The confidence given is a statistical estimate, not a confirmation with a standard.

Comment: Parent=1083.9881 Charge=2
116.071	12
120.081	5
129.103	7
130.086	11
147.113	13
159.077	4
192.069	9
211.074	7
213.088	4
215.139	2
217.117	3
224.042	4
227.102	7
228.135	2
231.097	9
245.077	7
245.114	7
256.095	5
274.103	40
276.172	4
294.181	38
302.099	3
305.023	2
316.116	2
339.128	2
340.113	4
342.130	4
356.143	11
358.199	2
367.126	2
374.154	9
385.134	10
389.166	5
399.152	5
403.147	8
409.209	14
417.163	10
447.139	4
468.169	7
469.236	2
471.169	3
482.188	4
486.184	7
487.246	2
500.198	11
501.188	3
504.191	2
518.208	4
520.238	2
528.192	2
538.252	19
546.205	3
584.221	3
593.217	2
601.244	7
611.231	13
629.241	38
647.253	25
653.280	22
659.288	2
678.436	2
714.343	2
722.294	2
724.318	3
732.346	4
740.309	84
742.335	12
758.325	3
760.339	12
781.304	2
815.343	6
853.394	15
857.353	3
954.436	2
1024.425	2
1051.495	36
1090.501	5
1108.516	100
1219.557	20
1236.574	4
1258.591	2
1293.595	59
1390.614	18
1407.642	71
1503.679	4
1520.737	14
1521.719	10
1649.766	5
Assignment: TGDE[+14.0157]TEINGQGPTISDEDFK, strong
Mods: methylation on E4; Theoretical neutral mass: 2165.9601 Da; Share of listed intensity explained: 82%; Backbone bonds with an ion: 18 of 19; Protein: 1-phosphofructokinase (fruK, O31714); Protein positions: 95-114; Species: Bacillus subtilis; Measured neutral mass: 2165.962 Da; Stretches of unproven order: T1-G2
Peak annotations: 120.081 is immonium F | 129.103 is y1-H2O | 130.086 is y1-NH3 | 147.113 is y1 | 159.077 is b2 | 213.088 is int TE-H2O | 215.139 is int TI | 217.117 is int E[+14.0157]T-CO | 227.102 is int E[+14.0157]T-H2O | 228.135 is int IN | 231.097 is int TE | 245.077 is int DE | 245.114 is int E[+14.0157]T | 256.095 is b3-H2O | 274.103 is b3 | 276.172 is y2-H2O | 294.181 is y2 | 316.116 is int GDE[+14.0157] | 356.143 is int E[+14.0157]TE-H2O | 374.154 is int E[+14.0157]TE | 389.166 is a4 | 399.152 is b4-H2O | 409.209 is y3 | 417.163 is b4 | 447.139 is int SDED | 500.198 is b5-H2O | 518.208 is b5 | 520.238 is y4-H2O | 538.252 is y4 | 629.241 is b6-H2O | 647.253 is b6 | 653.280 is y5 | 722.294 is y6-H2O | 732.346 is a7 | 740.309 is y6 | 760.339 is b7 | 853.394 is y7 | 857.353 is b8-NH3 | 954.436 is y8 | 1051.495 is y9 | 1090.501 is y10-H2O | 1108.516 is y10 | 1219.557 is y11-NH3 | 1236.574 is y11 | 1293.595 is y12 | 1390.614 is y13-NH3 | 1407.642 is y13 | 1520.737 is y14 | 1649.766 is y15

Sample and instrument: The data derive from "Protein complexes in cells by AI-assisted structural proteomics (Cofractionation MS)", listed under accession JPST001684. Organism: Bacillus subtilis subsp. subtilis str. 168. Sample conditions: strain: 168. Digest: trypsin. Instrument for these spectra: Q Exactive.